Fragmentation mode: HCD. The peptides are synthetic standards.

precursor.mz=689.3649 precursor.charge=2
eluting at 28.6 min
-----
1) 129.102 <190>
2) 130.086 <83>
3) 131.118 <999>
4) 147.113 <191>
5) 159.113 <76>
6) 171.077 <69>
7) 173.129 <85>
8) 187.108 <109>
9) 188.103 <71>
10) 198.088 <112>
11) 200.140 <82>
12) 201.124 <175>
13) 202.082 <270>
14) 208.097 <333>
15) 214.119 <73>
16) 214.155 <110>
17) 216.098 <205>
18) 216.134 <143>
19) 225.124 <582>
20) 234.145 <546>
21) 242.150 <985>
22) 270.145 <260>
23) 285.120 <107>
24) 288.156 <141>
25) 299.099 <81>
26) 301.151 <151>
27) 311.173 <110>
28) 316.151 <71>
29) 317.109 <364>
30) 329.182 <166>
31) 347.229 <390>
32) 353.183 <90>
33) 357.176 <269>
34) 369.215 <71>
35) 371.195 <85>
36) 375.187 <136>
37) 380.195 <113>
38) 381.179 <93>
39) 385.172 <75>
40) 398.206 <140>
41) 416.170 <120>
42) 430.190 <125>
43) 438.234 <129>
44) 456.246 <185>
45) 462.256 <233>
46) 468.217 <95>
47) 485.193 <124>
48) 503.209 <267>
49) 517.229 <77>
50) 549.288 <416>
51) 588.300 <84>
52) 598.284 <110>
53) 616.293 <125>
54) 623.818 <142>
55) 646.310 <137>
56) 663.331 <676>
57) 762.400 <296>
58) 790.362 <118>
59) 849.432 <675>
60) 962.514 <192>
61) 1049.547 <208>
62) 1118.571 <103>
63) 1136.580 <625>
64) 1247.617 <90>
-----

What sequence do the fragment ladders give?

Neutral precursor mass: 1376.715 Da, from m/z 689.3649 at charge 2+.

Here is the y series, read from the C-terminus and starting from water plus a proton (19.018):
y1 147.113: +128.095 = K
y2 234.145: +87.032 = S
y3 347.229: +113.084 = L/I
y4 462.256: +115.027 = D
y5 549.288: +87.032 = S
y6 663.331: +114.043 = N
y7 762.400: +99.069 = V
y8 849.432: +87.032 = S
y9 962.514: +113.082 = L/I
y10 1049.547: +87.033 = S
y11 1136.580: +87.033 = S
Subtract the last y ion from the whole peptide (MH+): 241.14 = possibly L/I + Q (order not shown)

The b ladder begins at 1.007 (a proton) and is read from the N-terminus:
b2 242.150: +241.143 = possibly L/I + Q (order not shown)
b3 329.182: +87.032 = S

Reading, N- to C-terminus: (241.143 Da)SSLSVNSDLSK (unresolved stretches are given as masses). Read L as L or I.

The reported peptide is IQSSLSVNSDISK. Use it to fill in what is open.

241.143: IQ, 241.143 by calculation
Whole peptide: calculated 1376.715 Da, measured 1376.715.

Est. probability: 0.99
Fragment ions:
- y1-H2O, 129.102
- y1-NH3, 130.086
- y1, 147.113
- internal SV-CO, 159.113
- internal SL-CO, 173.129
- internal SV, 187.108
- internal QS-CO, 188.103
- internal QS-H2O, 198.088
- internal SL, 201.124
- internal NS, 202.082
- internal VN, 214.119
- a2, 214.155
- internal QS, 216.098
- y2-H2O, 216.134
- b2-NH3, 225.124
- y2, 234.145
- b2, 242.150
- internal SSL-H2O, 270.145
- internal SSL, 288.156
- internal NSD-H2O, 299.099
- internal SVN, 301.151
- b3-H2O, 311.173
- internal SDI, 316.151
- internal NSD, 317.109
- b3, 329.182
- y3, 347.229
- internal SSLS, 375.187
- b4-H2O, 398.206
- internal NSDI, 430.190
- y4, 462.256
- y5, 549.288
- y12-H2O++, 623.818
- y6-NH3, 646.310
- y6, 663.331
- y7, 762.400
- y8, 849.432
- y9, 962.514
- y10, 1049.547
- y11-H2O, 1118.571
- y11, 1136.580
- y12-NH3, 1247.617